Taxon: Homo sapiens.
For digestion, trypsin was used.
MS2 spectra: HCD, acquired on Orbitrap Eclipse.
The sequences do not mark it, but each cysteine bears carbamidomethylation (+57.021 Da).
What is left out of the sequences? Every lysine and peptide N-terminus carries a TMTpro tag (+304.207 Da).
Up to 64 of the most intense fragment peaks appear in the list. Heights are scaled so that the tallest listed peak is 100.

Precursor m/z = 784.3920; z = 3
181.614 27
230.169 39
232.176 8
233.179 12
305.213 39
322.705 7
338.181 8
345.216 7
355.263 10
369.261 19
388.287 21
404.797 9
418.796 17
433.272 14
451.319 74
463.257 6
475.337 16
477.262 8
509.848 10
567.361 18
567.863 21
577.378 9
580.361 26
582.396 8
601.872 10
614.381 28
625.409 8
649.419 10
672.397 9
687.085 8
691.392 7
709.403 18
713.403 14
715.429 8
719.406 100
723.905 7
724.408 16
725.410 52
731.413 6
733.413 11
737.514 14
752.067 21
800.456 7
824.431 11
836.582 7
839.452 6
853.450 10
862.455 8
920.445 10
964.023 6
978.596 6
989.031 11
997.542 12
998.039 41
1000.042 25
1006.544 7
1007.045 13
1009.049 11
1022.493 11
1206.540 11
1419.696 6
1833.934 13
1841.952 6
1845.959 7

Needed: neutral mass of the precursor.
2350.154 Da; that is (m/z − 1.00728) times 3.

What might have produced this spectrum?
KVLS[Phospho]DS[Phospho]EDEEK (confidence 99%)

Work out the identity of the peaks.
m/z 305.213: intact tag
m/z 369.261: b1^2
m/z 418.796: b2^2
m/z 451.319: y1
m/z 475.337: b3^2
m/z 509.848: b4-H3PO4^2
m/z 567.361: b5-H3PO4^2
m/z 567.863: b5-H3PO4^2 iso1
m/z 580.361: y2
m/z 691.392: y3-H2O
m/z 709.403: y3
m/z 737.514: b1
m/z 824.431: y4
m/z 836.582: b2
m/z 1022.493: y6-H3PO4